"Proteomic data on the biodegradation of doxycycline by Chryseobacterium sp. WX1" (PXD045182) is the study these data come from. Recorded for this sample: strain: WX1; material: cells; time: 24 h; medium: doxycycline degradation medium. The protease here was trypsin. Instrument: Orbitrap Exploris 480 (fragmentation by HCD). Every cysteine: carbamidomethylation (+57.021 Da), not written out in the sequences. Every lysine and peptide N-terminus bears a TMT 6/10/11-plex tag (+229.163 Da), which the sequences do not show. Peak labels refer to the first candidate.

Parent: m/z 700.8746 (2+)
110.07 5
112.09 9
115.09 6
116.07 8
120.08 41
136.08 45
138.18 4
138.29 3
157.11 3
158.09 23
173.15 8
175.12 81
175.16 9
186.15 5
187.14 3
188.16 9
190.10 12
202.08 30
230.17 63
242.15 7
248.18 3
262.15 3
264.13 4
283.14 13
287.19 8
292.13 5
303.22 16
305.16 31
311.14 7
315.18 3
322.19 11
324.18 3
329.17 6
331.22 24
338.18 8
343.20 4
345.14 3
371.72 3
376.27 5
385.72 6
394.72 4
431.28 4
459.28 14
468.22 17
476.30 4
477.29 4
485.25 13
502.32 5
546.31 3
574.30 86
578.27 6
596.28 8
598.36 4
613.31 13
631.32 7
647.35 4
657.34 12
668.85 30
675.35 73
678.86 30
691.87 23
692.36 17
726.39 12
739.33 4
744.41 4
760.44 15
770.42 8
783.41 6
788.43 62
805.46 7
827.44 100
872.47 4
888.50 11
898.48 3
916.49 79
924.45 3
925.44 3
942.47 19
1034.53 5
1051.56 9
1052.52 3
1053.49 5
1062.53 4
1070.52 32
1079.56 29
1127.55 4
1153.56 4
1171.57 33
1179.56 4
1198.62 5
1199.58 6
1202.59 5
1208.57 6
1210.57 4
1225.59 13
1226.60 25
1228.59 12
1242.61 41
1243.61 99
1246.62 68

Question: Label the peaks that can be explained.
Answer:
* 175.12 = y1 +R
* 322.19 = y2 +F
* 485.25 = y3 +Y
* 613.31 = y4 +Q
* 726.39 = y5 +I
* 827.44 = y6 +T
* 942.47 = y7 +D
* 1070.52 = y8 +Q
* 331.22 = b1 +T
* 459.28 = b2 +Q
* 574.30 = b3 +D
* 675.35 = b4 +T
* 788.43 = b5 +I
* 916.49 = b6 +Q
* 1079.56 = b7 +Y
* 157.11 = y1-H2O
* 158.09 = y1-NH3
* 305.16 = y2-NH3
* 468.22 = y3-NH3
* 596.28 = y4-NH3
* 924.45 = y7-H2O
* 925.44 = y7-NH3
* 1052.52 = y8-H2O
* 1053.49 = y8-NH3
* 657.34 = b4-H2O
* 770.42 = b5-H2O
* 898.48 = b6-H2O
* 1062.53 = b7-NH3
* 303.22 = a1
* 431.28 = a2
* 546.31 = a3
* 647.35 = a4
* 760.44 = a5
* 888.50 = a6
* 1051.56 = a7
* 691.87 = precursor-H2O++
* 692.36 = precursor-NH3++
* 242.15 = IQ internal
* 264.13 = QY-CO internal
* 283.14 = YF-CO internal
* 292.13 = QY internal
* 311.14 = YF internal
* 343.20 = TIQ internal
* 345.14 = QDT internal
* 112.09 = imm(R-NH3)
* 120.08 = imm(F)
* 136.08 = imm(Y)
* 230.17 = tag ion

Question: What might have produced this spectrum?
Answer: TQDTIQYFR
Reliability: 0.99
Close rivals: none in contention